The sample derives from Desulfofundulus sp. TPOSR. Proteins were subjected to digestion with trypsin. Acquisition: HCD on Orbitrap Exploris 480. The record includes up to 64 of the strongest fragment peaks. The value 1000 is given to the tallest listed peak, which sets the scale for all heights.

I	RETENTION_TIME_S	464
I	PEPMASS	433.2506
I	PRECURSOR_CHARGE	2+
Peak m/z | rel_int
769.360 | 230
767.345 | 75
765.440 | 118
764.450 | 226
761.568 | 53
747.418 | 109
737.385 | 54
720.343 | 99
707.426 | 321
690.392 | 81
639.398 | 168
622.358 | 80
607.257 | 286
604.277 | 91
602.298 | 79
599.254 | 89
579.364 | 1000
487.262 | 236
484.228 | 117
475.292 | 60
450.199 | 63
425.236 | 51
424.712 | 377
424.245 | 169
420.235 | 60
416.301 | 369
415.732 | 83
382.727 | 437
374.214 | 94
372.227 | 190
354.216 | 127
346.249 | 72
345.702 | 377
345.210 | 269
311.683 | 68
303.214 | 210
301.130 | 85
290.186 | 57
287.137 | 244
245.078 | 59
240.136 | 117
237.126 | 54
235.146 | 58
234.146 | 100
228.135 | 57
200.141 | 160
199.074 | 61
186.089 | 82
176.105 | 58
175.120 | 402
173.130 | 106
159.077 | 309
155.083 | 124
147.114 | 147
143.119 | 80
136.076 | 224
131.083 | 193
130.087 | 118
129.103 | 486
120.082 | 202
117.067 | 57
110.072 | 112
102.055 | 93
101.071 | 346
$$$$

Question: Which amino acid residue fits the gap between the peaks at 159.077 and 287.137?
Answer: For a gap of 128.060, the match is glutamine (Q), with residue mass 128.059.

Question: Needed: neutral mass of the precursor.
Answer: The value is 864.487 Da, the product of (m/z − 1.00728) and 2.

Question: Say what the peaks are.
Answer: 101.071 Q immonium; 131.083 a2; 136.076 Y immonium; 159.077 b2; 175.120 y1; 186.089 internal GQ; 287.137 b3; 290.186 y4^2; 303.214 y2; 345.702 y5-17^2; 354.216 y5^2; 374.214 y6-17^2; 382.727 y6^2; 416.301 y3; 424.245 precursor-18^2; 450.199 b4; 579.364 y4; 690.392 y5-17; 707.426 y5; 747.418 y6-17; 764.450 y6

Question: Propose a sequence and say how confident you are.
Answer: TGQYIKR 0.99

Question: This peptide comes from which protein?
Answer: Elongation factor P (efp, A0A6N7IPY8, Desulfofundulus thermobenzoicus), residues 178 to 184; the same sequence is also encoded elsewhere (other genes: 1).

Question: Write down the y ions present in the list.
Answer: y1, y2, y3, y4, y5 and y6.